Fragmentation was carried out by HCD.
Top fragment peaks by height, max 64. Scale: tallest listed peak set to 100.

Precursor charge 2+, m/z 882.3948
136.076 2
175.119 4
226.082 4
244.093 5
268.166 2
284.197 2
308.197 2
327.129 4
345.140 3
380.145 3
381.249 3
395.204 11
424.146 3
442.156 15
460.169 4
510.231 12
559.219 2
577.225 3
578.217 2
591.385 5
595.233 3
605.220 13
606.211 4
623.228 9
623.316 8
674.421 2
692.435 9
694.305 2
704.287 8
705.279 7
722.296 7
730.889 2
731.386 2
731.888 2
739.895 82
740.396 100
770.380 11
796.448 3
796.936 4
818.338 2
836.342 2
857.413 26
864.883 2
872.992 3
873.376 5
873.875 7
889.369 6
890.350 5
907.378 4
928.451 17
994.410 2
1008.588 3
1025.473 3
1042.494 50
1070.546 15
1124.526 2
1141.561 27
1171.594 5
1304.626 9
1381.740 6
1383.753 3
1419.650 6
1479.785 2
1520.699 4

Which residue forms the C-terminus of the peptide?
Arginine (R).

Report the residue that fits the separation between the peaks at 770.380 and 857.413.
Peak-to-peak difference 87.033; matches serine (S), residue mass 87.032.

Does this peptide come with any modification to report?
No reportable modification.

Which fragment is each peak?
y9 = 1042.49 | y10 = 1141.56 | y7 = 857.41 | y8 = 928.45 | b4-H2O = 442.16 | b5-H2O = 605.22 | y4 = 510.23 | y3 = 395.20 | y6 = 770.38 | b5 = 623.23 | y11 = 1304.63 | b6-H2O = 704.29 | y5 = 623.32 | prec-NH3++ = 873.88 | b6 = 722.30 | b8-H2O = 889.37 | y12 = 1419.65 | b2 = 244.09 | b8-NH3 = 890.35 | b2-H2O = 226.08 | b4 = 460.17 | y13 = 1520.70 | b3-H2O = 327.13 | b8 = 907.38 | y1 = 175.12 | y9-NH3 = 1025.47 | a5 = 595.23 | b3 = 345.14 | int(TDY) = 380.15 | Imm-Y = 136.08 | y10-NH3 = 1124.53 | b7 = 836.34 | b7-H2O = 818.34 | a6 = 694.31 | b9 = 994.41

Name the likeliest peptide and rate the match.
ENTDYVNASFIDGYR [firm, 99%]

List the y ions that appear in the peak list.
y1, y3, y4, y5, y6, y7, y8, y9, y10, y11, y12 and y13.